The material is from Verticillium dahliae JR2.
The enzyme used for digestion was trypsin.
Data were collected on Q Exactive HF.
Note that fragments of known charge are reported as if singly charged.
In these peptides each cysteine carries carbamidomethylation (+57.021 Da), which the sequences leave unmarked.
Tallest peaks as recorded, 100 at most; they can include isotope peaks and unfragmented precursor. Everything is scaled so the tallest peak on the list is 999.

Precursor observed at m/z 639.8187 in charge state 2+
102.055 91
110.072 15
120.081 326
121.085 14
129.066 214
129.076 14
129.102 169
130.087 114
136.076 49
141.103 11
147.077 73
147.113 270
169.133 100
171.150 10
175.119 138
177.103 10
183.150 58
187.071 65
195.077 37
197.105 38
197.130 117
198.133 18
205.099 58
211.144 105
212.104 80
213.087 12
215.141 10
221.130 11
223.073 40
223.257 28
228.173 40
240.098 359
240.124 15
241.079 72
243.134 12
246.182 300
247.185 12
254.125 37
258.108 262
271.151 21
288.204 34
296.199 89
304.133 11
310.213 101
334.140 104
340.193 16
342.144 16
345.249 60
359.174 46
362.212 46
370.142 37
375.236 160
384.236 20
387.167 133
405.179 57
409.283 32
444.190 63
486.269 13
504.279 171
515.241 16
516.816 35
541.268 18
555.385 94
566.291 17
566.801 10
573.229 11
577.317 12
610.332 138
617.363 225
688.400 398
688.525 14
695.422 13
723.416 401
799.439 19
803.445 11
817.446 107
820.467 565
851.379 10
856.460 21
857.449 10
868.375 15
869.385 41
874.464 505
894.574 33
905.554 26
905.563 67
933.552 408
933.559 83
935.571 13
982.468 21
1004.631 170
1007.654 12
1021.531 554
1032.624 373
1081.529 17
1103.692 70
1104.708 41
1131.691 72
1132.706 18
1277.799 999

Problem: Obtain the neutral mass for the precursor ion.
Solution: 1277.623 Da, calculated as (m/z − 1.00728) × 2.

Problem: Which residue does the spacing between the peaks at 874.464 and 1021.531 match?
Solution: A difference of 147.067 is observed; it matches phenylalanine (F), residue mass 147.068.

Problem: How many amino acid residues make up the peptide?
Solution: A total of 11 residues.

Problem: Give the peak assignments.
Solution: a1 (102.06), imm. F (120.08), imm. F 13C (121.09), y1 (175.12), b2-H2O (240.10), b2-NH3 (241.08), b2 (258.11), y2 (288.20), internal-FGE (334.14), y3 (375.24), b3-H2O (387.17), b3 (405.18), b4-H2O (444.19), y4-H2O (486.27), y4 (504.28), y10-H2O^2+ (566.29), b5-H2O (573.23), y5 (617.36), y6 (688.40), y7-H2O (799.44), y7 (817.45), y8-H2O (856.46), y8 (874.46), y9 (1021.53)

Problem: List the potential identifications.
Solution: EQFGEALESIR - 0.99

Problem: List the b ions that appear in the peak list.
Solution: b2 and b3.

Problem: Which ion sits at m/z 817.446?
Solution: Peak m/z 817.446 -> y7: the last 7 residues (EALESIR), charge 1+.

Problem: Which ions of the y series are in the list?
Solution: y1, y2, y3, y4, y5, y6, y7, y8 and y9.

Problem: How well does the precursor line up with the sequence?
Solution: The calculated value is m/z 639.8199, and the resulting error is -1.8 ppm.